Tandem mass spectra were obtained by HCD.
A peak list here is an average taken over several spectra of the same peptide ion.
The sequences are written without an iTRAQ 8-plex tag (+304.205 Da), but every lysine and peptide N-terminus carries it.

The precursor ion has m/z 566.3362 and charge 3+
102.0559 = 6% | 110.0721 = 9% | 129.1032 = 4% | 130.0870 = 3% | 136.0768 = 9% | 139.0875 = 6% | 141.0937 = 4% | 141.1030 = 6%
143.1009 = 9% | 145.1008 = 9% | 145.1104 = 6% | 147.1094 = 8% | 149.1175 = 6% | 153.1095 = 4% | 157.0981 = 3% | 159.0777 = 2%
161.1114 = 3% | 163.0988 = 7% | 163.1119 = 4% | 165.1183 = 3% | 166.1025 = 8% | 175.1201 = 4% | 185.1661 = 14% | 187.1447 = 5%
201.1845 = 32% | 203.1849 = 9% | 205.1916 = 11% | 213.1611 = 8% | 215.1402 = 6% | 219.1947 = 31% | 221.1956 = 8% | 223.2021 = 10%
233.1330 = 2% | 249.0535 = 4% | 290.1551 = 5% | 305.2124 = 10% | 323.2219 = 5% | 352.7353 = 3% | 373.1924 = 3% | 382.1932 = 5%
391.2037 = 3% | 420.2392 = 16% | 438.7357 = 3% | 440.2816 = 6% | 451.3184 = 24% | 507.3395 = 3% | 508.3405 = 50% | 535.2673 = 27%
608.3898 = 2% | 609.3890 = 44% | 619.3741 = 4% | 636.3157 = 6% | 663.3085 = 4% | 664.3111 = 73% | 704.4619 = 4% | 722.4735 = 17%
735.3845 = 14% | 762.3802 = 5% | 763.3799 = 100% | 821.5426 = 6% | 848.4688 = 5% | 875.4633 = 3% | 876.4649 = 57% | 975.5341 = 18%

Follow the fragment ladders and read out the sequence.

A precursor at m/z 566.3362 with charge 3+ means a neutral mass of 1695.987 Da.

From a start of water plus a proton (19.018), the y ions read from the C-terminal end:
y1 451.3184: +432.3006 = K(+304.21)
y2 508.3405: +57.0221 = G
y3 609.3890: +101.0485 = T
y4 722.4735: +113.0845 = L/I
y5 821.5426: +99.0691 = V
Subtract the last y ion from the whole peptide (MH+): 875.45 = an unresolved gap

b-ion ladder, read starting at the N-terminus, from a single proton (1.007):
b1 420.2392: +419.2319 = D with the terminal +304.21
b2 535.2673: +115.0281 = D
b3 664.3111: +129.0438 = E
b4 763.3799: +99.0688 = V
b5 876.4649: +113.0850 = L/I
b6 975.5341: +99.0692 = V

With a calculated mass of 1695.987 Da, DDEVIVLTGK is the matched peptide. Note that the steps do not separate L from I.

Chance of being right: 99%
Ions assigned: {"763.3799": "b4", "664.3111": "b3", "876.4649": "b5", "508.3405": "y2", "609.3890": "y3", "535.2673": "b2", "451.3184": "y1", "975.5341": "b6", "722.4735": "y4", "420.2392": "b1", "735.3845": "a4", "185.1661": "int VI-28", "305.2124": "cleaved tag", "213.1611": "int VI", "821.5426": "y5", "102.0559": "imm E", "636.3157": "a3", "215.1402": "int LT", "187.1447": "int LT-28", "848.4688": "a5", "704.4619": "y4-18", "352.7353": "y4-18(2+)", "159.0777": "int TG"}